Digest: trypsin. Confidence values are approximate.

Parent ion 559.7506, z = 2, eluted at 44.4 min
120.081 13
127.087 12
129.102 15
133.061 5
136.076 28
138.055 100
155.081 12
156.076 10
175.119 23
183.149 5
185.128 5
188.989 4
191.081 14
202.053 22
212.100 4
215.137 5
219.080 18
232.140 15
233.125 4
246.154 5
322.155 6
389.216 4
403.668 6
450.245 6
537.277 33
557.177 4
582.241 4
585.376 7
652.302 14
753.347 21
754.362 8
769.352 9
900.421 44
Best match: AM[Oxidation]FTDSGFAR, near certain, 99%
Mods: oxidation on M2 | Formula: C48H71N13O16S | Calculated mass: 1117.4862 Da | Error: +0.4 ppm | Cleavages seen: 7 of 9 | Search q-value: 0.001 | Protein: Phosphodiesterase (PTSG_11971, F2U4B8) | Position in protein: 330-339 | Measured neutral mass: 1117.487 Da | Order not shown by the fragments: A1-M2, G7-F8
Fragment annotation: y1 = 175.119 | y2 = 246.154 | y4 = 450.245 | y5 = 537.277 | y6 = 652.302 | y7 = 753.347 | y8 = 900.421 | b2 = 219.080 | b2-CH4SO = 155.081 | a2 = 191.081 | Imm-F = 120.081